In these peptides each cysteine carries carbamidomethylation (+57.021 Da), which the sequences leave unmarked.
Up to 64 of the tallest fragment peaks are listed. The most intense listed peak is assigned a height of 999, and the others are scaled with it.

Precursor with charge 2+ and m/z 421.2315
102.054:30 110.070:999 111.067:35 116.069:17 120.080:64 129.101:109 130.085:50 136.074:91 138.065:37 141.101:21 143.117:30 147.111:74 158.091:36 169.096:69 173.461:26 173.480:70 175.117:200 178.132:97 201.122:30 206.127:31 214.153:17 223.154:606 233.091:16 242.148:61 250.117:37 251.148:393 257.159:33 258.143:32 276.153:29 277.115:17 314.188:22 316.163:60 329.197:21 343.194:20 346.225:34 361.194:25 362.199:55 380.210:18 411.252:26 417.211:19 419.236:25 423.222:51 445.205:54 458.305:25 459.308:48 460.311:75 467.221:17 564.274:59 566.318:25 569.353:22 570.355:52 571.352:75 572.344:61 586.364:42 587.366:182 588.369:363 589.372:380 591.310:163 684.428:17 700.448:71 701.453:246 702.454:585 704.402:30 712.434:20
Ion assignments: y1 +K = 147.111, y2 +E = 276.153, y3 +F = 423.222, y5 +PA = 591.310, y6 +L = 704.402, b2 +HL = 251.148, b4 +PA = 419.236, y1-H2O = 129.101, y1-NH3 = 130.085, y2-H2O = 258.143, a2 = 223.154, internal PA-CO = 141.101, internal PA = 169.096, internal FE = 277.115, internal PAF = 316.163, internal PAFE = 445.205, E immonium = 102.054, H immonium = 110.070, F immonium = 120.080
Rank 1: HLPAFEK, probability 0.99
Molecular formula: C40H60N10O10
Theoretical neutral mass: 840.4494 Da
Error: -1.1 ppm
Explained intensity: 45%
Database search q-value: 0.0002
Observed mass: 840.448 Da
Stretches of unproven order: P3-A4

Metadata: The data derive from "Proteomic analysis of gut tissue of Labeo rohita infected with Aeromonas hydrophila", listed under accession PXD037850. Source species: Labeo rohita. Conditions of this sample: material: intestine tissue; treatment: vehicle (PBS injection); time: 48 hours post infection. Proteins were cut into peptides with trypsin. The instrument was Orbitrap Fusion, and the fragmentation method was HCD.